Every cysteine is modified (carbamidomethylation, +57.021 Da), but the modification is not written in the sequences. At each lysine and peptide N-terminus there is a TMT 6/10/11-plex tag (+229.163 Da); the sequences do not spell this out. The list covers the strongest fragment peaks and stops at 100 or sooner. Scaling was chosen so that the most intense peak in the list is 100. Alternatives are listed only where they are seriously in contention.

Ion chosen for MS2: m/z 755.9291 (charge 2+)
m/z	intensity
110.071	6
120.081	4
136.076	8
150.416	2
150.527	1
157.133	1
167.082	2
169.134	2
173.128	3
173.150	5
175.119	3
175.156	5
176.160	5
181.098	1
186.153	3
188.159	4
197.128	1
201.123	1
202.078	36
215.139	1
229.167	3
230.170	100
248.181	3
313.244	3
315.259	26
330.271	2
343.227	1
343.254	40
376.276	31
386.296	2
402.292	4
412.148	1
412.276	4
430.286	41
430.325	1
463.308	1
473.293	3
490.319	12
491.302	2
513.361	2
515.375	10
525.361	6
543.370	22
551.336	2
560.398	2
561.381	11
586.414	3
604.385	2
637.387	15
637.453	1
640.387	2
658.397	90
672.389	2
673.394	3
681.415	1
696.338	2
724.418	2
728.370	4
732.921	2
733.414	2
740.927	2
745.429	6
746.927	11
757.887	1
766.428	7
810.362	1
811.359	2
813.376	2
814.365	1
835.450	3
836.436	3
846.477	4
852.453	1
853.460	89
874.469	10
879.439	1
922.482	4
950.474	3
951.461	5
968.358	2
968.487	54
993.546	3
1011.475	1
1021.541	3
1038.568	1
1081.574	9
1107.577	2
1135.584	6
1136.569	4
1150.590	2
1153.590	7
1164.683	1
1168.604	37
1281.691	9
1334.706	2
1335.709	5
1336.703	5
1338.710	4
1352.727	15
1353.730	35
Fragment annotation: 376.28 = y(1), 490.32 = y(2), 637.39 = y(3), 766.43 = y(4), 853.46 = y(5), 968.49 = y(6), 1081.57 = y(7), 1168.60 = y(8), 343.25 = b(1), 430.29 = b(2), 543.37 = b(3), 658.40 = b(4), 745.43 = b(5), 874.47 = b(6), 1021.54 = b(7), 1135.58 = b(8), 473.29 = y(2)-NH3, 835.45 = y(5)-H2O, 836.44 = y(5)-NH3, 950.47 = y(6)-H2O, 951.46 = y(6)-NH3, 1150.59 = y(8)-H2O, 412.28 = b(2)-H2O, 525.36 = b(3)-H2O, 640.39 = b(4)-H2O, 315.26 = a(1), 402.29 = a(2), 515.38 = a(3), 846.48 = a(6), 993.55 = a(7), 746.93 = precursor-H2O²⁺, 173.13 = SI-CO internal, 201.12 = SI internal, 120.08 = F immonium, 230.17 = whole tag
Potential peptides:
- ISIN(deam)SEFNK (99%)
Theoretical neutral mass: 1509.8445 Da | Precursor mass error: -0.5 ppm | Matched intensity: 72% | Cleavages seen: 8 of 8 | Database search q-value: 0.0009 | Protein: DUF349 domain-containing protein (EU348_14245, A0A411DPI9) | Protein positions: 499-507 | Neutral mass: 1509.844 Da

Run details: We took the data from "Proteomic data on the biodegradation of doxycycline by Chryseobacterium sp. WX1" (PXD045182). The sample material stems from Chryseobacterium sp. P567. Sample details: strain: WX1; material: cells; time: 24 h; medium: doxycycline degradation medium. Enzyme: trypsin. Tandem mass spectra were obtained on Orbitrap Exploris 480 by means of HCD fragmentation.